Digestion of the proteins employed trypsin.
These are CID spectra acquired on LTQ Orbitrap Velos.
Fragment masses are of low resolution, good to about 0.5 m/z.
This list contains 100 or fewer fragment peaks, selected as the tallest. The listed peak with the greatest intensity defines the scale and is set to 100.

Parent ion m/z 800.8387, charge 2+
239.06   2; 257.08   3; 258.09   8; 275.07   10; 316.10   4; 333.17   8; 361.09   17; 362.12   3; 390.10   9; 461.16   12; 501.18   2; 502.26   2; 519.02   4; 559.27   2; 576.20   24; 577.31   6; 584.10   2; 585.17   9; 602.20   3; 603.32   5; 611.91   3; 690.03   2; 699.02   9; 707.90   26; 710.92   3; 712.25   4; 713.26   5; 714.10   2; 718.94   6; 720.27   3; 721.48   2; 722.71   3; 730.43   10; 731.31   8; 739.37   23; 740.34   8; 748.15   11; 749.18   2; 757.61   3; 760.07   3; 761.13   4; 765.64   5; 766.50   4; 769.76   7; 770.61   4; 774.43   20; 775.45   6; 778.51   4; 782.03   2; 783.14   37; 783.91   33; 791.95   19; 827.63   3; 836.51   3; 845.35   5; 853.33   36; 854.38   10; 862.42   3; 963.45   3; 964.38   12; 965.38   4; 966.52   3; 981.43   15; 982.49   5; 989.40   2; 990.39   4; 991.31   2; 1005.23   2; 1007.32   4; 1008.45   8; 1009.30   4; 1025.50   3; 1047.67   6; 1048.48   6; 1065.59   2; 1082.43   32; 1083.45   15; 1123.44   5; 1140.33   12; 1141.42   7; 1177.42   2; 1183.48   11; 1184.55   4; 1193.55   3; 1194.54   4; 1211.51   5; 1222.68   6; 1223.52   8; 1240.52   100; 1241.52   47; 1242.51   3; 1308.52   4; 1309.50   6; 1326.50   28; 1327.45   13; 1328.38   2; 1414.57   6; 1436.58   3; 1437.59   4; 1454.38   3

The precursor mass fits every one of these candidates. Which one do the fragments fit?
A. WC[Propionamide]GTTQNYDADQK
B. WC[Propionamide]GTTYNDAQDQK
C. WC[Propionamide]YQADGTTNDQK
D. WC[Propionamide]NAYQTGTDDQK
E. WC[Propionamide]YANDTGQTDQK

A, sequence WC[Propionamide]GTTQNYDADQK.

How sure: probable
Peak assignments:
275.07 y2
461.16 y4
576.20 y5
739.37 y6
853.33 y7
981.43 y8
1082.43 y9
1183.48 y10
1240.52 y11
1414.57 y12
707.90 y12^2
361.09 b2
748.15 b6
862.42 b7
1025.50 b8
1140.33 b9
1211.51 b10
1326.50 b11
257.08 y2-H2O
258.09 y2-NH3
559.27 y5-NH3
963.45 y8-H2O
964.38 y8-NH3
1223.52 y11-NH3
501.18 b4-H2O
602.20 b5-H2O
845.35 b7-NH3
1007.32 b8-H2O
1123.44 b9-NH3
1308.52 b11-H2O
1309.50 b11-NH3
1436.58 b12-H2O
1437.59 b12-NH3
333.17 a2
720.27 a6
390.10 a3 or y3
791.95 precursor-H2O^2
362.12 b2+i
577.31 y5+i
740.34 y6+i
749.18 b6+i
854.38 y7+i
965.38 y8-NH3+i
982.49 y8+i
1083.45 y9+i
1141.42 b9+i
1184.55 y10+i
1241.52 y11+i
1327.45 b11+i